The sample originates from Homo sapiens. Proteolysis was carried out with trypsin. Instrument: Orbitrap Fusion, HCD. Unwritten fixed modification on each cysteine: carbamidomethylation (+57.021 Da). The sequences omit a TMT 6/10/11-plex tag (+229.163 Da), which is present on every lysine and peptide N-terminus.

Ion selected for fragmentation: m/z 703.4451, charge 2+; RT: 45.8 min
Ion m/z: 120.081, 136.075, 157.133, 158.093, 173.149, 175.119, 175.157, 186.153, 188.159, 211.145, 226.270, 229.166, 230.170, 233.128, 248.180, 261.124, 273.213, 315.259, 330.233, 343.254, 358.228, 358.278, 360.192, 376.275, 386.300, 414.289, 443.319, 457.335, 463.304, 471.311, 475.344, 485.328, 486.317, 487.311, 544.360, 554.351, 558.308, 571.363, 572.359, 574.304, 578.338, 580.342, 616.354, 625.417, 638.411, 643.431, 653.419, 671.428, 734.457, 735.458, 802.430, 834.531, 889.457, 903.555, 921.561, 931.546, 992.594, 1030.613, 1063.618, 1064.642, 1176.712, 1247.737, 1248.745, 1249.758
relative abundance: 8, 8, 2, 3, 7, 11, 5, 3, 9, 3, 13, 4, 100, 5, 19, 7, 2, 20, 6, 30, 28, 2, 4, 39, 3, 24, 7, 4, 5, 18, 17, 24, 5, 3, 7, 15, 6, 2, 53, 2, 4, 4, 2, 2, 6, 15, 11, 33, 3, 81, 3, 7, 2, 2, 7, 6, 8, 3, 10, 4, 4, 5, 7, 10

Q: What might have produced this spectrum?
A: LAASVPYVK
Probability correct: 0.99

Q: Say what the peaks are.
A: {"136.075": "imm(Y)", "230.170": "whole tag", "233.128": "int PY-28", "261.124": "int PY", "315.259": "a(1)", "343.254": "b(1)", "360.192": "int VPY", "376.275": "y(1)", "386.300": "a(2)", "414.289": "b(2)", "457.335": "a(3)", "475.344": "y(2)", "485.328": "b(3)", "554.351": "b(4)-18", "572.359": "b(4)", "638.411": "y(3)", "643.431": "a(5)", "653.419": "b(5)-18", "671.428": "b(5)", "735.458": "y(4)", "834.531": "y(5)", "903.555": "y(6)-18", "921.561": "y(6)", "931.546": "b(7)", "992.594": "y(7)", "1030.613": "b(8)"}

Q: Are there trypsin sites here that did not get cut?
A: None.

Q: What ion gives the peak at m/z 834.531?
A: What appears at m/z 834.531 is y(5), namely the last 5 residues (VPYVK), charge 1+.